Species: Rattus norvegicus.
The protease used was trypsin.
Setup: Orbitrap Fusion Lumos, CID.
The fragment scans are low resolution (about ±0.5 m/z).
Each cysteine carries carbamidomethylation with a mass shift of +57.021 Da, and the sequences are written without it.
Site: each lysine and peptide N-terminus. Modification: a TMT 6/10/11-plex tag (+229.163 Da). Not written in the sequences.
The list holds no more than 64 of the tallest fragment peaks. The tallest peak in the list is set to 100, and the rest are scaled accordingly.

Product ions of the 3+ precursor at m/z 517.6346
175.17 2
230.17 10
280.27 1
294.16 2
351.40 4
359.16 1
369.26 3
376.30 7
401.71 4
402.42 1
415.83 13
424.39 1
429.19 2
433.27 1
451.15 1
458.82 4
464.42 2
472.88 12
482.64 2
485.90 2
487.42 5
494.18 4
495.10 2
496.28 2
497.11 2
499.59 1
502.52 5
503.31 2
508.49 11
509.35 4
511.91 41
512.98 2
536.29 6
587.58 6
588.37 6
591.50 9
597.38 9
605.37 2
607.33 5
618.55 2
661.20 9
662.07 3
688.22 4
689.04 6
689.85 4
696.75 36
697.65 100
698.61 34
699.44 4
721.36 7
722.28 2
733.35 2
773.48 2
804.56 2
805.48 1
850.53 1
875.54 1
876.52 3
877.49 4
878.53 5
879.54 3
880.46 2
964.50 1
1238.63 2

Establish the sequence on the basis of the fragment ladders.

Precursor at m/z 517.6346 and 3+, hence neutral mass 1549.882 Da.

The y series is read from the C-terminus and starts from water plus a proton (19.018):
y1 376.30: +357.28 = K(+229.16)
y2 536.29: +159.99 = C(+57.02)
y3 607.33: +71.04 = A
y4 721.36: +114.03 = N
y6 964.50: +243.14 = a mass that would fit D + Q, or E + N, or G + W, or R + S
How far from the last y ion to MH+? 586.39 = K(+229.16) with the terminal +229.16

Combined: K{243.14}NACK. These steps give only the mass of each gap.

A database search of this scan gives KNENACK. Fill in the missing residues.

The gap of 243.14 is NE, calculated 243.086.
The peptide's calculated mass is 1549.885 Da.

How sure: very high, 99%
Assignments: 351.40 b2 2+, 376.30 y1, 415.83 b3 2+, 472.88 b4 2+, 508.49 b5 2+, 511.91 precursor-H2O 3+, 536.29 y2, 588.37 b6 2+, 607.33 y3, 721.36 y4, 722.28 y4 isotope, 964.50 y6